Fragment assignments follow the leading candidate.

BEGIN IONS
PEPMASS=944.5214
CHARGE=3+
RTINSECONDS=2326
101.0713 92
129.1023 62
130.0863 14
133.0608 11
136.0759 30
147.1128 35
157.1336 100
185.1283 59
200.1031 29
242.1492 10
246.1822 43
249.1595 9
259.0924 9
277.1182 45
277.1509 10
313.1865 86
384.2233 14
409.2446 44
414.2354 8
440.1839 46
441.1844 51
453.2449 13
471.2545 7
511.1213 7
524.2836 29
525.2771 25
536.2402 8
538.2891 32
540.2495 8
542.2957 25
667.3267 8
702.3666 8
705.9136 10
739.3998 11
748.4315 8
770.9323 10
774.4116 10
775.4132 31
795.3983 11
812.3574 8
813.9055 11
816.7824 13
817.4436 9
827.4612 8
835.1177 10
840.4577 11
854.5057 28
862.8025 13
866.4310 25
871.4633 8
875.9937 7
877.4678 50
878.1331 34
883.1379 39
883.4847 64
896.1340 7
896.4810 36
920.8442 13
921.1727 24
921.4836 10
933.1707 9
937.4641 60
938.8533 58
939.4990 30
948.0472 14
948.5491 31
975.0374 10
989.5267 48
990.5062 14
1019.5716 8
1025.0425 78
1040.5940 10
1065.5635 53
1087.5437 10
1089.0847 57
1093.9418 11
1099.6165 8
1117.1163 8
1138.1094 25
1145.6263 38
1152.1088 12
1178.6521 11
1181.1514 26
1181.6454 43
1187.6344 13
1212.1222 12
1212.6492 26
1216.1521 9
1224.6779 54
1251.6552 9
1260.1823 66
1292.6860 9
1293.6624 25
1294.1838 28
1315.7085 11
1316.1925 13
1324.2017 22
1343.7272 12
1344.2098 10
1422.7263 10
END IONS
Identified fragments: y1 +K 147.11 | y2 +V 246.18 | y3 +Y 409.24 | y4 +E 538.29 | y5 +E 667.33 | y6 +Q 795.40 | y7 +A 866.43 | y8 +A 937.46 | y9 +K 1065.56 | y10 +L 1178.65 | y11 +N 1292.69 | y13++ +KE 775.41 | y16++ +GGK 896.48 | y17++ +W 989.53 | y18++ +A 1025.04 | y19++ +K 1089.08 | y20++ +L 1145.63 | y21++ +A 1181.15 | y22++ +S 1224.68 | y23++ +A 1260.18 | y23+++ 840.46 | y24++ +Q 1324.20 | y25+++ +L 920.84 | b2 +AL 185.13 | b3 +Q 313.19 | b4 +A 384.22 | b5 +S 471.25 | b6 +A 542.30 | b9 +LKA 854.51 | b10 +W 1040.59 | b14++ 705.91 | b16++ +EN 827.46 | b18++ +LK 948.05 | b24++ 1293.66 | y1-H2O 129.10 | y1-NH3 130.09 | y12-H2O++ 702.37 | y22-NH3++ 1216.15 | y23-NH3++ 1251.66 | y24-NH3++ 1315.71 | b5-H2O 453.24 | b6-H2O 524.28 | b6-NH3 525.28 | b19-NH3++ 975.04 | a2 157.13 | parent-NH3+++ 938.85 | internal QA 200.10 | internal LQ 242.15 | internal EE 259.09 | immonium Q 101.07 | immonium Y 136.08 | y25+++ 13C 921.17 | b18++ 13C 948.55 | y21++ 13C 1181.65
Proposed peptide: ALQASALKAWGGKKENLKAAQEEYVK
Chance of being right: 99%
Elemental formula: C127H207N35O38
Error: +2.9 ppm
Intensity explained: 68%
Cleavages seen: 23 of 25

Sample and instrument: Organism(s): Homo sapiens. Sample conditions: strain: MCF-7; material: cell lysate; method: SILAC, Q Exactive; silac pair: MCF-7 vs MCF-7 control. The peptides result from digestion with trypsin. Fragment ions were generated by HCD.